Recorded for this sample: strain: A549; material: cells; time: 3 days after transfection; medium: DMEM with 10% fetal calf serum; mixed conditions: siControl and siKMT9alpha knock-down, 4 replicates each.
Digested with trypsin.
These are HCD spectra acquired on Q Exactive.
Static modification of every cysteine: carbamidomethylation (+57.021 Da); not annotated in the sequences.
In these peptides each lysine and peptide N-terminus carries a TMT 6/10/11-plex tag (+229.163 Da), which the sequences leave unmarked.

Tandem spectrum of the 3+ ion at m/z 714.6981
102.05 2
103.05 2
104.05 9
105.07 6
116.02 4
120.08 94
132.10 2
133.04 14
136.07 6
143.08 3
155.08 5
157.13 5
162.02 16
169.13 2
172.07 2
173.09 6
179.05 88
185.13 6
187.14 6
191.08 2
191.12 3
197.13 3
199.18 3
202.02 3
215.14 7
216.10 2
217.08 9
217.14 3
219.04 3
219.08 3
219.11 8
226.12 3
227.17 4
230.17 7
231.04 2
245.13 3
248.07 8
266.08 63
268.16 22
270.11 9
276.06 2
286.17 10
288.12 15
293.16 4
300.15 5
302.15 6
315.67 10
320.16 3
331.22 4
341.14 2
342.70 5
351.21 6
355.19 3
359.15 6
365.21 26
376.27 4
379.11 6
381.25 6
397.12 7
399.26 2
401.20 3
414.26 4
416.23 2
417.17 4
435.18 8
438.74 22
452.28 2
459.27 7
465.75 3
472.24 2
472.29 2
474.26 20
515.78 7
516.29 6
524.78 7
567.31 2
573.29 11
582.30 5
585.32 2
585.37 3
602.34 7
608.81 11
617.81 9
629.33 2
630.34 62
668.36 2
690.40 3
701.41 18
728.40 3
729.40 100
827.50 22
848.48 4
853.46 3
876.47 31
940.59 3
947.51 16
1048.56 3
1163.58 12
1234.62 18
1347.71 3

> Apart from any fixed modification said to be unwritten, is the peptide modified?
No, none to report.

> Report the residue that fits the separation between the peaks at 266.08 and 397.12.
The gap amounts to 131.04; the matching residue is methionine (M) at residue mass 131.04.

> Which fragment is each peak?
179.05: y1 +C; 266.08: y2 +S; 397.12: y3 +M; 331.22: b1 +T; 459.27: b2 +Q; 516.29: b3 +G; 630.34: b4 +N; 729.40: b5 +V; 876.47: b6 +F; 947.51: b7 +A; 1048.56: b8 +T; 1163.58: b9 +D; 1234.62: b10 +A; 1347.71: b11 +I; 248.07: y2-H2O; 379.11: y3-H2O; 602.34: a4; 701.41: a5; 848.48: a6; 155.08: internal-AT-H2O; 157.13: internal-AI-CO; 172.07: internal-GN; 173.09: internal-AT; 185.13: internal-AI; 187.14: internal-TL-CO; 191.08: internal-MS-CO; 191.12: internal-FA-CO; 197.13: internal-TL-H2O; 199.18: internal-IL-CO; 215.14: internal-TL; 217.08: internal-TD; 217.14: internal-LM-CO; 219.08: internal-MS; 219.11: internal-FA; 227.17: internal-IL; 245.13: internal-LM; 268.16: internal-LAT-H2O; 270.11: internal-ATD-H2O; 286.17: internal-LAT; 288.12: internal-ATD; 300.15: internal-DAI; 302.15: internal-FAT-H2O; 320.16: internal-FAT; 359.15: internal-ATDA; 399.26: internal-ILAT; 401.20: internal-TDAI; 435.18: internal-FATD; 104.05: M immonium; 120.08: F immonium; 133.04: C(cam) immonium; 230.17: intact tag

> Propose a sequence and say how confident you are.
TQGNVFATDAILATLMSC
Reliability: 0.99

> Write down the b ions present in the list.
b1, b2, b3, b4, b5, b6, b7, b8, b9, b10 and b11.

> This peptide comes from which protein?
Eukaryotic translation initiation factor 3 subunit D (EIF3D, O15371), residues 241 to 258.

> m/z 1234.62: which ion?
The m/z 1234.62 peak is b10, meaning the first 10 residues (TQGNVFATDA), charge 1+.